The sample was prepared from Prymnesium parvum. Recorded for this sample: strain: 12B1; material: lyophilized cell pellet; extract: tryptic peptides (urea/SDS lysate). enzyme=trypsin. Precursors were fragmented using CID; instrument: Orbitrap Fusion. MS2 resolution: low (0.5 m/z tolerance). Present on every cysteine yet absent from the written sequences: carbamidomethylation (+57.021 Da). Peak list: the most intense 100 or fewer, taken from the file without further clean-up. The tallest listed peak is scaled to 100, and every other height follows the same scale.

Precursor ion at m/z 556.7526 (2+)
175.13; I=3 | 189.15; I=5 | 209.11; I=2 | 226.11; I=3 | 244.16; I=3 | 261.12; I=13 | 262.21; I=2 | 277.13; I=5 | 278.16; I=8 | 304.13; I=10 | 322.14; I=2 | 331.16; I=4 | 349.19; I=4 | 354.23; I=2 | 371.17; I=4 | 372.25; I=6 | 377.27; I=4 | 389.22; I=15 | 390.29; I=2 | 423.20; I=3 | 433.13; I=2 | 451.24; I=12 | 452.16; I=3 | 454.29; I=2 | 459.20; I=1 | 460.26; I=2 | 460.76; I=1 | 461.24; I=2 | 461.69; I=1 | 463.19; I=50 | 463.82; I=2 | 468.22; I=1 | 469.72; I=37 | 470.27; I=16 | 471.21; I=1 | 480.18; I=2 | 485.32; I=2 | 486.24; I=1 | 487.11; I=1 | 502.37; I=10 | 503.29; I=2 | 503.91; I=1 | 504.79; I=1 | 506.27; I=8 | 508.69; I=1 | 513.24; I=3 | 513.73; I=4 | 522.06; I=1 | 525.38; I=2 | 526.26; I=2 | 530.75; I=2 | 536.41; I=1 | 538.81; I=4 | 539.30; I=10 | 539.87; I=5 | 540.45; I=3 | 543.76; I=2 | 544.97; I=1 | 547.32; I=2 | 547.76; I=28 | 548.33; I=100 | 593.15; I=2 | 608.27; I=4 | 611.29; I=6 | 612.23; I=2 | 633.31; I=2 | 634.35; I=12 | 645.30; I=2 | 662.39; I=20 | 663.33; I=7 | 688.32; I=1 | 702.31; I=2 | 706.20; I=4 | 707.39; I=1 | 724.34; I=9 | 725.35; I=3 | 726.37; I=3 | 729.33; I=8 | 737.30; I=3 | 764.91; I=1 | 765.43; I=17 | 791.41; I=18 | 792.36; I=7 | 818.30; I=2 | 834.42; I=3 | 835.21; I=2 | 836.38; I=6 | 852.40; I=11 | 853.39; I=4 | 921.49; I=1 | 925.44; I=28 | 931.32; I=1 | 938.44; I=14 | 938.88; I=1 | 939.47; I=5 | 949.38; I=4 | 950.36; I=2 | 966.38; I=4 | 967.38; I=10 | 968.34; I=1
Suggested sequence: SSFECLQNK
Estimated probability: 0.99
Modified residues: only the fixed ones
Chemical formula: C46H73N13O17S
Calculated monoisotopic mass: 1111.4968 Da
Error: -5.5 ppm
Intensity explained: 41%
Cleavages seen: 8 of 8
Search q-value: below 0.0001
Source protein: Uncharacterized protein (AB1Y20_003767, A0AB34J5U9)
Residues: 90-98
Explained peaks: [(175.13, "b2"), (244.16, "y2-NH3"), (261.12, "y2"), (304.13, "b3-H2O"), (322.14, "b3"), (371.17, "y3-H2O"), (372.25, "y3-NH3"), (389.22, "y3"), (390.29, "y3 iso1"), (423.20, "a4"), (433.13, "b4-H2O"), (451.24, "b4"), (452.16, "b4 iso1"), (469.72, "y7^2+"), (485.32, "y4-NH3"), (502.37, "y4"), (503.29, "y4 iso1"), (513.24, "y8^2+"), (547.76, "precursor-H2O^2+"), (611.29, "b5"), (612.23, "b5 iso1"), (662.39, "y5"), (663.33, "y5 iso1"), (724.34, "b6"), (725.35, "b6 iso1"), (791.41, "y6"), (792.36, "y6 iso1"), (834.42, "b7-H2O"), (852.40, "b7"), (853.39, "b7 iso1"), (938.44, "y7"), (949.38, "b8-NH3"), (950.36, "b8-NH3 iso1"), (966.38, "b8")]